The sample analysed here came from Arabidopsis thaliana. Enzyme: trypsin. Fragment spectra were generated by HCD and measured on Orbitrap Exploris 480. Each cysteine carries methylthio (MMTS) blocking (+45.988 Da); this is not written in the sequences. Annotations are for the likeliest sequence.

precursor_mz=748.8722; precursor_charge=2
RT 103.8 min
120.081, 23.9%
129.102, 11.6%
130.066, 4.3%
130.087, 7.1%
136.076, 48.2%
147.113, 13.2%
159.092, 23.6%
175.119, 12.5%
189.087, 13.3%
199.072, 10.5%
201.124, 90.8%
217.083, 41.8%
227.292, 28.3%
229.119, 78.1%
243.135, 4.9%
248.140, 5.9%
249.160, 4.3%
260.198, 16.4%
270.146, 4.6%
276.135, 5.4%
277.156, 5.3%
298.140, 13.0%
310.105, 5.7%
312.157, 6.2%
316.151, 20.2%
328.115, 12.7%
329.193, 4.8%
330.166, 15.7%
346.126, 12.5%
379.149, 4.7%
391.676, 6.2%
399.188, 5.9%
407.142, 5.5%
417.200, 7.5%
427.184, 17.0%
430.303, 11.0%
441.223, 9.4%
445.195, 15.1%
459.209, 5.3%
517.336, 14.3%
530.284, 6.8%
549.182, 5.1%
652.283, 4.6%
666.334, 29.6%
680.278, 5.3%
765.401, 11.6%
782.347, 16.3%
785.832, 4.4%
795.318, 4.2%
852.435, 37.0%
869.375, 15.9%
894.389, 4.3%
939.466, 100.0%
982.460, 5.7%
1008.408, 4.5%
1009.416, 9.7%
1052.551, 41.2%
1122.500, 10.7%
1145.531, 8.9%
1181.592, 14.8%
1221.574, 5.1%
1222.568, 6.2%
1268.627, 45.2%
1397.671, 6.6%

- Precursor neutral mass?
  Evaluating 2 × (m/z − 1.00728) gives 1495.730 Da.

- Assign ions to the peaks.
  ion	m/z
y1	147.11
y2	260.20
y4	430.30
y5	517.34
y6	666.33
y7	765.40
y8	852.44
y9	939.47
y10	1052.55
y11	1181.59
y12	1268.63
y13	1397.67
b2	229.12
b3	316.15
b4	445.20
y1-18	129.10
y1-17	130.09
b3-18	298.14
b4-18	427.18
a2	201.12
a4	417.20
int(ES-28)	189.09
int(ES-18)	199.07
int(ES)	217.08
int(EL)	243.14
int(SEL-18)	312.16
int(ESE-18)	328.12
int(SEL)	330.17
int(ESE)	346.13
int(CSGI)	407.14
int(ESEL)	459.21

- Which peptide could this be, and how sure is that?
  1) VESELSSVCSGILK - 99%

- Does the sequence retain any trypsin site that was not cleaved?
  Missed cleavages: none.

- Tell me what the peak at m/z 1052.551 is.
  At m/z 1052.551 the ion is y10, which denotes the last 10 residues (LSSVCSGILK), charge 1+.

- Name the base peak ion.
  Ion y9 is the peak at m/z 939.466: the last 9 residues (SSVCSGILK), charge 1+.

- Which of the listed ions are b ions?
  b2, b3 and b4.